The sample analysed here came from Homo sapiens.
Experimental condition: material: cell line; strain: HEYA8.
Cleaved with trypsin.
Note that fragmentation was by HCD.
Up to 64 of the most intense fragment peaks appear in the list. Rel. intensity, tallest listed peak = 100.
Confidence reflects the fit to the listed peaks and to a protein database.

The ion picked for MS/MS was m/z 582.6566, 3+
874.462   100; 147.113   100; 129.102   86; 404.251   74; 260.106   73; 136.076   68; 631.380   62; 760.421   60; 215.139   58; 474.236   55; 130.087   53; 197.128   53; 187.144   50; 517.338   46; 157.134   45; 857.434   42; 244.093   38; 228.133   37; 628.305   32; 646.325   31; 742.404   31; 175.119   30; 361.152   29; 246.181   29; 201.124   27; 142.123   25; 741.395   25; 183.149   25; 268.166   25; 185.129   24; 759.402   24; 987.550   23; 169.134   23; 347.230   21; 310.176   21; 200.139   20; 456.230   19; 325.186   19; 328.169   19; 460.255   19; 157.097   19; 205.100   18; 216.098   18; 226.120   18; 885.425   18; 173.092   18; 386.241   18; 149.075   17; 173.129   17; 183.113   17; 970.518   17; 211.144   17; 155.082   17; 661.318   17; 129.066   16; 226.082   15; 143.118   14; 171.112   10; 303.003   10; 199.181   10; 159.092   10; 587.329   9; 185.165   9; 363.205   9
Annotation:
147.113,y1
246.181,y2
347.230,y3
404.251,y4
517.338,y5
631.380,y6
760.421,y7
874.462,y8
987.550,y9
215.139,b2
474.236,b4
587.329,b5
759.402,b7
129.102,y1-H2O
130.087,y1-NH3
386.241,y4-H2O
742.404,y7-H2O
857.434,y8-NH3
970.518,y9-NH3
197.128,b2-H2O
328.169,b3-H2O
456.230,b4-H2O
741.395,b7-H2O
187.144,a2
143.118,int LG-CO
155.082,int TA-H2O
157.134,int AL-CO
171.112,int LG
173.092,int TA
173.129,int TV-CO
183.113,int TV-H2O
185.129,int AL
200.139,int LN-CO
201.124,int TV
216.098,int NE-CO
226.082,int NE-H2O
228.133,int LN
244.093,int NE
260.106,int MQ
361.152,int TMQ
What it could be: {"LTMQITALNENLGTVK": "high, 99%"}
Mods: none
Elemental formula: C75H132N20O25S
Calculated monoisotopic mass: 1744.9393 Da
Mass error: +4.9 ppm
Intensity explained: 75%
Bond coverage: 12 of 15
Source protein: Early endosome antigen 1 (EEA1, Q15075)
Organism: Homo sapiens
Precursor neutral mass: 1744.948 Da